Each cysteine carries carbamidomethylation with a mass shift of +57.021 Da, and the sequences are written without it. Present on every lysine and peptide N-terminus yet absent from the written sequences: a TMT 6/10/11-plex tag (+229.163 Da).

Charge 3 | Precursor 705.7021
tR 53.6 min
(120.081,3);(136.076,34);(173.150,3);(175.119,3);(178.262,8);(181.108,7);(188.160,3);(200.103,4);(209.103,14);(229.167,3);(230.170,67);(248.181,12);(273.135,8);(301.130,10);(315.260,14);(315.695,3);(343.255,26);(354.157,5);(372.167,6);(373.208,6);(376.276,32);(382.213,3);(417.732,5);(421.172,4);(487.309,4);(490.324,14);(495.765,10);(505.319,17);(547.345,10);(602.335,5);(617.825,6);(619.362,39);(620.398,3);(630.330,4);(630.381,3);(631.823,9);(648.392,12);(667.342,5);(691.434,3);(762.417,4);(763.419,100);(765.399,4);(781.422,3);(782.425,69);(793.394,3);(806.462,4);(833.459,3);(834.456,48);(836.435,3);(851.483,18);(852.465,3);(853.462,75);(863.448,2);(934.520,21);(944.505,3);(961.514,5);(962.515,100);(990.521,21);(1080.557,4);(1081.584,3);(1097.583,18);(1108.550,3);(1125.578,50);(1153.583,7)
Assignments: {"y1": 376.276, "y2": 505.319, "y3": 619.362, "y4": 782.425, "y5": 853.462, "y6": 990.521, "y6^2": 495.765, "y7": 1153.583, "b1": 343.255, "b2": 490.324, "b3": 547.345, "b4": 648.392, "b5": 763.419, "b6": 834.456, "b7": 962.515, "b8": 1125.578, "b9^2": 631.823, "b10^2": 667.342, "y2-H2O": 487.309, "y3-NH3": 602.335, "y4-NH3": 765.399, "y5-NH3": 836.435, "b4-H2O": 630.381, "b7-H2O": 944.505, "b8-NH3": 1108.550, "a1": 315.260, "a4": 620.398, "a6": 806.462, "a7": 934.520, "a8": 1097.583, "HA-CO internal": 181.108, "AQ internal": 200.103, "HA internal": 209.103, "YH-CO internal": 273.135, "YH internal": 301.130, "YHA internal": 372.167, "FGTD internal": 421.172, "immonium F": 120.081, "immonium Y": 136.076, "tag ion": 230.170}
Top candidate: IFGTDAQYHAYNEK
Estimated probability: 99%
Not ruled out: none
Modifications: only the fixed ones
Chemical formula: C91[13C]8H145N21[15N]2O28
Matched intensity: 88%
Bonds covered: 13 of 13
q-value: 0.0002

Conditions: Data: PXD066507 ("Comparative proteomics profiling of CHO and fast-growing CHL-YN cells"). Sample source (organism): Cricetulus griseus. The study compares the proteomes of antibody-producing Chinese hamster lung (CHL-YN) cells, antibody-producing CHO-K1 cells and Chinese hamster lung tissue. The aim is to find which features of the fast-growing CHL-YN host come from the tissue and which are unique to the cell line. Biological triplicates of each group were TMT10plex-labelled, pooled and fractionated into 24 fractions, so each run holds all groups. Conditions of this sample: tmt channels: CHO-K1-IgG cells, CHL-YN-IgG cells, lung tissue (triplicates); fraction: 12. Digestion was done with trypsin. The measurements used Orbitrap Fusion Lumos as the mass spectrometer and HCD for fragmentation.